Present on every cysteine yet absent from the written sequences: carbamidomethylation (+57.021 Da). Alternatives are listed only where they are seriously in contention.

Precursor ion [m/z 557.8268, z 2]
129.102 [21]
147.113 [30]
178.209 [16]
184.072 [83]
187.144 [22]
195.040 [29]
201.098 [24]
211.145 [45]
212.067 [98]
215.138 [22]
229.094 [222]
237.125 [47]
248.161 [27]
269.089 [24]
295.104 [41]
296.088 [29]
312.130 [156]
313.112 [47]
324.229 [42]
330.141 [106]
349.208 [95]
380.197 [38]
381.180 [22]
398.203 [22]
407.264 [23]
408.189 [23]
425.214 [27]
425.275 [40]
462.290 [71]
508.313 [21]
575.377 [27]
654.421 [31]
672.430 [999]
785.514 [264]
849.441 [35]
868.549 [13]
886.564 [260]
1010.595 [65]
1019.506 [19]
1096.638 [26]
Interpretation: NNTLPLLTTK, probability 0.99
Mods: none
Monoisotopic mass: 1113.6394 Da
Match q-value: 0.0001
Source protein: Thymidylate synthase (LOC113508501, A0A7E5X405)
Position in protein: 54-63
Protein's organism: Trichoplusia ni
Neutral mass: 1113.639 Da
Residues whose order the peaks leave open: none
Assigned peaks: 672.43 -> y6 | 785.51 -> y7 | 886.56 -> y8 | 229.09 -> b2 | 312.13 -> b3-H2O | 330.14 -> b3 | 212.07 -> b2-NH3 | 349.21 -> y3 | 462.29 -> y4 | 313.11 -> b3-NH3 | 211.15 -> internal LP | 324.23 -> internal LPL | 425.28 -> internal TLPL | 654.42 -> y6-H2O | 147.11 -> y1 | 425.21 -> b4-H2O | 248.16 -> y2 | 575.38 -> y5 | 201.10 -> a2 | 187.14 -> internal TL-CO | 215.14 -> internal TL | 129.10 -> y1-H2O | 868.55 -> y8-H2O

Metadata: The study's record names Spodoptera frugiperda and Trichoplusia ni. Sample details: strain: High Five; material: cells; extract: tryptic peptides, high pH reversed-phase prefractionated; method: MaxQuant Andromeda peak list, HCD FTMS. Enzyme used for proteolysis: trypsin. These are deconvoluted peaks, so an ion of higher charge, the precursor included, can appear at its 1+ m/z.